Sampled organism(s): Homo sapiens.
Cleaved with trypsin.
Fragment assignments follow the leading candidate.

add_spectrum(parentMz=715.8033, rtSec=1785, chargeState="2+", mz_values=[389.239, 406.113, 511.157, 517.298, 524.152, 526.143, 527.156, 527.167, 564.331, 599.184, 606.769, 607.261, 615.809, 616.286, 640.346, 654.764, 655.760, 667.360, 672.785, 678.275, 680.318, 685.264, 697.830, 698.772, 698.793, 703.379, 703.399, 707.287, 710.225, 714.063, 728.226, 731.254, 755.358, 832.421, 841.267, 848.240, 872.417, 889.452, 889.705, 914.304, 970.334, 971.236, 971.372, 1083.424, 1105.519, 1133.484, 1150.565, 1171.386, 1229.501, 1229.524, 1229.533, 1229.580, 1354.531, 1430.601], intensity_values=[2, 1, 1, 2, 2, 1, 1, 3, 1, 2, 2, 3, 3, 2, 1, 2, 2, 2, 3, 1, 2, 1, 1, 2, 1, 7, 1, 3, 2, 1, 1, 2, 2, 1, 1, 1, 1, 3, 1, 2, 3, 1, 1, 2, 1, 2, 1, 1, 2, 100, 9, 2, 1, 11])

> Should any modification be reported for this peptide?
Yes. On the peptide: phosphorylation on Y4.

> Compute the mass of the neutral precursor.
That works out to 1429.592 Da: (m/z − 1.00728) × 2.

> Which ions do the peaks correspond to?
{"389.239": "y3", "517.298": "y4", "524.152": "b4-H2O", "527.156": "int PY[+79.9663]GE", "599.184": "b5", "703.379": "y5", "707.287": "precursor-NH3 2+", "710.225": "b6-H2O", "728.226": "b6", "832.421": "y6", "872.417": "y7-NH3", "889.452": "y7", "914.304": "b7", "1229.524": "y9", "1430.601": "precursor"}

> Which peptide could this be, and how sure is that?
SNPY[+79.9663]GEWQEIK (prob. 99%)